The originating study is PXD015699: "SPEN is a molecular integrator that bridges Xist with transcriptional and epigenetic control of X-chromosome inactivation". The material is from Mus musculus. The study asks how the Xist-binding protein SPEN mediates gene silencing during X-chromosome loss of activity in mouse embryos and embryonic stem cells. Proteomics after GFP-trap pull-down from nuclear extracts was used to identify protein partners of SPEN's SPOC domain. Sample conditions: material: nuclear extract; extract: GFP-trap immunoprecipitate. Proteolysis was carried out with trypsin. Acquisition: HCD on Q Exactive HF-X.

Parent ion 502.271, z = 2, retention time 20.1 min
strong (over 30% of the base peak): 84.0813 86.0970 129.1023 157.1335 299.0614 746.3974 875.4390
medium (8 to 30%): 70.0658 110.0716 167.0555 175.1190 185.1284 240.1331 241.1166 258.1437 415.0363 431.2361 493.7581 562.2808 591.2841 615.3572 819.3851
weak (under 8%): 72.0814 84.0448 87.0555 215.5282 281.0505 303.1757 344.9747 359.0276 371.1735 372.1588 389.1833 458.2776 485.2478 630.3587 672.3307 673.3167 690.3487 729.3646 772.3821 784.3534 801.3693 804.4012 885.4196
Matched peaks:
- y1+, 175.1190
- y2+, 303.1757
- y3+, 431.2361
- y5+, 615.3572
- y6+, 746.3974
- y7+, 875.4390
- b2+, 258.1437
- b3+, 389.1833
- y6-NH3+, 729.3646
- b2-H2O+, 240.1331
- b2-NH3+, 241.1166
- b3-H2O+, 371.1735
- b3-NH3+, 372.1588
- prec-NH3++, 493.7581
- immonium E-H2O, 84.0448
- immonium K-NH3, 84.0813
- immonium L/I, 86.0970
First choice: KEMIAQQR [0.99]
Molecular formula: C41H74N14O13S; Calculated mass: 1002.5280 Da; Share of listed intensity explained: 50%; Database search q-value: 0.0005; Source protein: Survival of motor neuron-related-splicing factor 30 (Smndc1, Q8BGT7); Protein's organism: Mus musculus; Order not fixed by the main ion series: I4-A5